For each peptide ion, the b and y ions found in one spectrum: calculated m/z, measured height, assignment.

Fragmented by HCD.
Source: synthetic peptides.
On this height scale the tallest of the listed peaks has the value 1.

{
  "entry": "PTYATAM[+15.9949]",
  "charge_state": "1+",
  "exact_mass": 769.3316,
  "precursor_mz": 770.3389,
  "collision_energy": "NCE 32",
  "ions": [[362.171,1.000,"b3"],[433.208,0.830,"b4"],[166.053,0.720,"y1"],[237.090,0.640,"y2"],[199.108,0.480,"b2"],[534.256,0.420,"b5"],[338.138,0.330,"y3"],[605.293,0.300,"b6"],[409.175,0.280,"y4"]]
}

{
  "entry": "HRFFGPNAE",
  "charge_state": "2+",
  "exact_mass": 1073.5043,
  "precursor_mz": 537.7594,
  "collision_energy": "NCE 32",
  "ions": [[428.714,1.000,"b7^2"],[645.326,0.490,"b5"],[464.233,0.340,"b8^2"],[856.421,0.280,"b7"],[588.304,0.220,"b4"],[148.060,0.160,"y1"],[294.167,0.160,"b2"],[371.693,0.160,"b6^2"],[219.098,0.140,"y2"],[323.166,0.120,"b5^2"],[441.236,0.070,"b3"],[937.453,0.070,"y8"],[430.193,0.050,"y4"],[487.215,0.050,"y5"],[927.458,0.050,"b8"],[742.378,0.020,"b6"],[294.656,0.010,"b4^2"]]
}

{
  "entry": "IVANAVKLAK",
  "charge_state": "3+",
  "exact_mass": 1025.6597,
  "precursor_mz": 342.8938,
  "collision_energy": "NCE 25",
  "ions": [[147.113,1.000,"y1"],[407.761,0.660,"y8^2"],[457.295,0.510,"y9^2"],[558.397,0.470,"y5"],[629.434,0.420,"y6"],[459.329,0.380,"y4"],[743.477,0.310,"y7"],[372.242,0.300,"y7^2"],[331.234,0.260,"y3"],[218.150,0.240,"y2"],[213.160,0.200,"b2"],[814.515,0.140,"y8"],[315.221,0.130,"y6^2"]]
}

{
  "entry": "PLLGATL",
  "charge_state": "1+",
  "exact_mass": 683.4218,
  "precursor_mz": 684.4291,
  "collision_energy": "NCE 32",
  "ions": [[211.144,1.000,"b2"],[324.228,0.400,"b3"],[452.287,0.310,"b5"],[381.250,0.290,"b4"],[553.334,0.220,"b6"],[233.150,0.190,"y2"],[474.292,0.180,"y5"],[587.376,0.050,"y6"],[132.102,0.040,"y1"]]
}

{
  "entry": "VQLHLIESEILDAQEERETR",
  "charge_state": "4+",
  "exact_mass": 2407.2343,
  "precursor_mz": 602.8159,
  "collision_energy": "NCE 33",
  "ions": [[623.805,1.000,"y10^2"],[567.263,0.700,"y9^2"],[509.749,0.520,"y8^2"],[680.347,0.500,"y11^2"],[788.384,0.200,"y13^2"],[591.361,0.190,"b5"],[276.167,0.170,"y2"],[704.445,0.160,"b6"],[1049.563,0.140,"b9"],[744.868,0.110,"y12^2"],[833.488,0.110,"b7"],[852.905,0.110,"y14^2"],[478.277,0.100,"b4"],[909.447,0.100,"y15^2"],[745.381,0.090,"b19^3"],[965.989,0.090,"y16^2"],[175.119,0.080,"y1"],[228.134,0.070,"b2"],[474.231,0.070,"y7^2"],[920.520,0.060,"b8"],[345.680,0.040,"y5^2"],[405.209,0.040,"y3"],[690.015,0.040,"y17^3"],[690.353,0.040,"y5"],[1162.647,0.040,"b10"],[281.159,0.020,"y4^2"],[417.248,0.020,"b7^2"],[410.201,0.010,"y6^2"],[1034.519,0.010,"y17^2"]]
}

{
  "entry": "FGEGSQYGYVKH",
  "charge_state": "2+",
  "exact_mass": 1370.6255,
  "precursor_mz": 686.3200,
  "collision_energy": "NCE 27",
  "ions": [[156.077,1.000,"y1"],[612.786,0.600,"y11^2"],[1038.500,0.500,"y9"],[766.388,0.480,"y6"],[603.325,0.450,"y5"],[584.275,0.390,"y10^2"],[205.097,0.330,"b2"],[284.172,0.330,"y2"],[519.754,0.310,"y9^2"],[981.479,0.260,"y8"],[334.140,0.240,"b3"],[1088.468,0.230,"b10"],[894.447,0.200,"y7"],[383.240,0.180,"y3"],[1216.563,0.160,"b11"],[1224.564,0.140,"y11"],[1167.543,0.130,"y10"],[989.400,0.120,"b9"],[606.252,0.100,"b6"],[769.315,0.100,"b7"],[391.161,0.090,"b4"],[546.303,0.090,"y4"],[478.193,0.050,"b5"],[491.243,0.050,"y8^2"],[826.337,0.040,"b8"]]
}